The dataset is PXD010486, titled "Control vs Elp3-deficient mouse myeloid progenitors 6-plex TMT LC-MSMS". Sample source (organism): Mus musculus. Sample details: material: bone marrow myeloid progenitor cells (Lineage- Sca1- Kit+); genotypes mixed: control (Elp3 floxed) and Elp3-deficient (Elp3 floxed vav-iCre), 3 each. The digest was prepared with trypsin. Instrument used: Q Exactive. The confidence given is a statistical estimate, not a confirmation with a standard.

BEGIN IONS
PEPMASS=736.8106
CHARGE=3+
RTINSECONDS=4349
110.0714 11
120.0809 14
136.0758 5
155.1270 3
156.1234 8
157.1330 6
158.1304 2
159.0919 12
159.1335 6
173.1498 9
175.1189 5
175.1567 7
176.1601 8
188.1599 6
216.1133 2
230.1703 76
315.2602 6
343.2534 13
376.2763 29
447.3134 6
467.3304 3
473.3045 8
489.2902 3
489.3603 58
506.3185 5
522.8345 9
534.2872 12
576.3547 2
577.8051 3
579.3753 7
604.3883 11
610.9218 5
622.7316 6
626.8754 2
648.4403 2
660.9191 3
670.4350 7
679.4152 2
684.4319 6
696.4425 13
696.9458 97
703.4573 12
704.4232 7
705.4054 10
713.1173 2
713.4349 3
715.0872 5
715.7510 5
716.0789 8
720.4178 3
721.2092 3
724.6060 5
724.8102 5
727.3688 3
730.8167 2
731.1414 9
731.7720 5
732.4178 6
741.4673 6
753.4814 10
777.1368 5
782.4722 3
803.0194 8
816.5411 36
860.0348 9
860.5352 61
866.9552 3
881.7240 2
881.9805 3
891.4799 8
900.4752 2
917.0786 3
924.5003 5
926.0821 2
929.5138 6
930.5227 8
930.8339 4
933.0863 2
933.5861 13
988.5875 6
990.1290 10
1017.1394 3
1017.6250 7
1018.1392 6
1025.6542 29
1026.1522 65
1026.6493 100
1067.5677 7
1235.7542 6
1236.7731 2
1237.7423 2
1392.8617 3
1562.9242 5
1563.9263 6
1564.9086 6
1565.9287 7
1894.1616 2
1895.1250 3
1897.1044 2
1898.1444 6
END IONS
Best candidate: [TMT6plex]-IYK[TMT6plex]K[TMT6plex]GDIVDIK[TMT6plex] [secure]
PTMs: a TMT 6/10/11-plex tag on the N-terminus, a TMT 6/10/11-plex tag on K3, a TMT 6/10/11-plex tag on K4 and a TMT 6/10/11-plex tag on K11; Calculated mass: 2207.4065 Da; Mass error: +1.6 ppm; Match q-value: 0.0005; Observed mass: 2207.410 Da; Order taken from the database: G5-D6
Assignments:
- b6^2, 696.9458
- whole tag, 230.1703
- b9^2, 860.5352
- y2, 489.3603
- y5, 816.5411
- y1, 376.2763
- b1, 343.2534
- y10^2, 933.5861
- y4, 703.4573
- y3, 604.3883
- b7^2, 753.4814
- precursor-17^3, 731.1414
- b8^2, 803.0194
- y7, 988.5875
- y10^3, 622.7316
- a1, 315.2602
- b2, 506.3185
- b4^2, 610.9218
- immonium Y, 136.0758
- b10^2, 917.0786